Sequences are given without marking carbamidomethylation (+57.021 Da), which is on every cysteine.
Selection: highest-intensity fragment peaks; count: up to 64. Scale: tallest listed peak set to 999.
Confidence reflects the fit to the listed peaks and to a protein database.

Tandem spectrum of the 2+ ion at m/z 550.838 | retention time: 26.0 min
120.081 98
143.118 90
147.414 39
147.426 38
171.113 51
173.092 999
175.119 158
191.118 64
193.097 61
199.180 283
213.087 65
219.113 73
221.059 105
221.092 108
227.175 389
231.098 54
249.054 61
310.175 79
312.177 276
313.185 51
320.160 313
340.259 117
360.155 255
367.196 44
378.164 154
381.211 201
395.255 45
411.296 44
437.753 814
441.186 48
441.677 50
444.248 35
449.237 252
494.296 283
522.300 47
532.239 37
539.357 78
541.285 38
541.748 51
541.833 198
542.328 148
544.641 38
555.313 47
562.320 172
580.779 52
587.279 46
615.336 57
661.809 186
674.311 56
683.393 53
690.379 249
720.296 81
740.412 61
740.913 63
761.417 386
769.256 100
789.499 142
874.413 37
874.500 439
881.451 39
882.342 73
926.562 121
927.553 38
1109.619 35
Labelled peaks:
y1 +R: 175.119
y2 +H: 312.177
y3 +H: 449.237
y4 +L: 562.320
y5 +Q: 690.379
y6 +A: 761.417
y6²⁺: 381.211
y7 +L: 874.500
y7²⁺: 437.753
y8²⁺ +L: 494.296
b2 +LL: 227.175
b3 +L: 340.259
b4 +A: 411.296
b5 +Q: 539.357
b7 +LH: 789.499
b7²⁺: 395.255
b8 +H: 926.562
a2: 199.180
p-H2O²⁺: 541.833
p-NH3²⁺: 542.328
LAQ internal: 313.185
Call: LLLAQLHHR (almost certain, 99%)
Intensity explained: 54% | Observed mass: 1099.661 Da

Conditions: Experimental condition: run type: standard. Fragmentation method: HCD. Origin: chemical peptide synthesis.